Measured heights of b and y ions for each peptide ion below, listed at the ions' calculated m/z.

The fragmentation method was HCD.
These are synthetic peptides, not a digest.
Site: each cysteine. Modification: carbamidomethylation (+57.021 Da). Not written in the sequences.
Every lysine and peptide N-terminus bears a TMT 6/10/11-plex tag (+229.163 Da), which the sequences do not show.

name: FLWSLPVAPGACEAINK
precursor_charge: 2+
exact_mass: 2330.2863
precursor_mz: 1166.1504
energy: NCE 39
msms:
  376.28: 18  # y1+
  377.24: 57  # b1+
  490.32: 100  # y2+
  594.82: 3  # y9++
  603.40: 15  # y3+
  674.44: 17  # y4+
  676.40: 43  # b3+
  763.43: 83  # b4+
  803.48: 7  # y5+
  876.52: 40  # b5+
  963.51: 9  # y6+
  973.57: 4  # b6+
  1034.55: 4  # y7+
  1072.64: 11  # b7+
  1091.57: 4  # y8+
  1143.68: 8  # b8+
  1188.62: 46  # y9+
  1259.66: 17  # y10+
  1358.73: 3  # y11+
  1455.78: 26  # y12+
  1568.87: 1  # y13+
  1841.98: 1  # y15+

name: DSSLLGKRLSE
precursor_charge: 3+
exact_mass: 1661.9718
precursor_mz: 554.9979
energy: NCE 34
msms:
  345.20: 50  # b1+
  519.26: 50  # b3+
  632.35: 100  # b4+
  659.90: 100  # y10++

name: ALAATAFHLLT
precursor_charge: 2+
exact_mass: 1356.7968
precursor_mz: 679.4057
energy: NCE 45
msms:
  233.15: 2  # y2+
  301.21: 25  # b1+
  414.29: 32  # b2+
  485.33: 48  # b3+
  506.79: 2  # b8++
  556.37: 51  # b4+
  657.41: 82  # b5+
  728.45: 100  # b6+
  875.52: 38  # b7+

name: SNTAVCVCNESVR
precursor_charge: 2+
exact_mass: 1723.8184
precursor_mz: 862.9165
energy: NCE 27
msms:
  702.40: 1  # b5+
  862.43: 8  # b6+
  863.40: 100  # y7+
  1023.43: 1  # y8+

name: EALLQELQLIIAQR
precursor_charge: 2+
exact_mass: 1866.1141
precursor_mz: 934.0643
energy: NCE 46
msms:
  175.12: 43  # y1+
  303.18: 8  # y2+
  359.21: 100  # b1+
  374.21: 14  # y3+
  430.25: 97  # b2+
  487.30: 10  # y4+
  542.33: 6  # y9++
  543.33: 92  # b3+
  600.38: 7  # y5+
  656.42: 53  # b4+
  713.47: 6  # y6+
  784.48: 33  # b5+
  841.53: 4  # y7+
  913.52: 45  # b6+
  954.61: 10  # y8+
  1026.60: 12  # b7+
  1083.65: 4  # y9+
  1154.66: 7  # b8+
  1211.71: 4  # y10+
  1267.75: 1  # b9+
  1324.79: 4  # y11+
  1437.88: 2  # y12+
  1508.92: 3  # y13+

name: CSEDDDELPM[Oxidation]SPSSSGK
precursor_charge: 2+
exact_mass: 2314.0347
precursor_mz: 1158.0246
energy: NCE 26
msms:
  376.28: 7  # y1+
  390.20: 9  # b1+
  433.30: 13  # y2+
  520.33: 8  # y3+
  606.28: 6  # b3+
  607.36: 5  # y4+
  721.30: 36  # b4+
  791.45: 39  # y6+
  836.33: 42  # b5+
  878.48: 16  # y7+
  951.36: 47  # b6+
  1025.51: 3  # y8+
  1080.40: 33  # b7+
  1122.57: 100  # y9+
  1193.48: 97  # b8+
  1235.65: 14  # y10+
  1364.69: 14  # y11+
  1437.57: 6  # b10+
  1479.72: 11  # y12+
  1524.60: 5  # b11+
  1594.75: 6  # y13+

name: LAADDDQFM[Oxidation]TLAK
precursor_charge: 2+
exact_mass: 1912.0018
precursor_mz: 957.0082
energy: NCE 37
msms:
  343.25: 100  # b1+
  376.28: 96  # y1+
  414.29: 79  # b2+
  447.31: 82  # y2+
  485.33: 40  # b3+
  560.40: 61  # y3+
  600.36: 80  # b4+
  661.44: 43  # y4+
  715.38: 64  # b5+
  808.48: 4  # y5+
  830.41: 91  # b6+
  955.55: 2  # y6+
  958.47: 46  # b7+
  1083.61: 5  # y7+
  1105.54: 27  # b8+
  1198.63: 3  # y8+
  1252.57: 3  # b9+
  1313.66: 3  # y9+
  1353.62: 2  # b10+

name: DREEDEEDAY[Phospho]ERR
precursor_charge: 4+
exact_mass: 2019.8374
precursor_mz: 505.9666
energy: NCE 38
msms:
  166.11: 38  # y2++
  175.12: 28  # y1+
  230.63: 10  # y3++
  251.15: 11  # b2++
  315.67: 4  # b3++
  331.22: 5  # y2+
  345.20: 16  # b1+
  352.15: 4  # y4++
  380.20: 8  # b4++
  387.67: 84  # y5++
  437.71: 54  # b5++
  445.18: 16  # y6++
  460.26: 4  # y3+
  502.23: 32  # b6++
  509.70: 6  # y7++
  559.56: 13  # y12+++
  566.75: 26  # b7++
  574.22: 10  # y8++
  616.25: 14  # b12+++
  624.26: 100  # b8++
  631.74: 10  # y9++
  659.78: 15  # b9++
  696.26: 5  # y10++
  703.29: 6  # y4+
  760.78: 3  # y11++
  774.33: 4  # y5+
  781.30: 5  # b10++
  845.82: 7  # b11++

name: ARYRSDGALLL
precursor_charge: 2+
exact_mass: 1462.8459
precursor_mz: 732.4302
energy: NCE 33
msms:
  245.19: 5  # y2+
  301.21: 2  # b1+
  432.26: 3  # b5++
  457.31: 3  # b2+
  489.77: 100  # b6++
  518.28: 3  # b7++
  553.80: 7  # b8++
  582.33: 6  # y10++
  610.34: 21  # b9++
  666.88: 35  # b10++
  776.47: 2  # b4+
  1007.55: 2  # y9+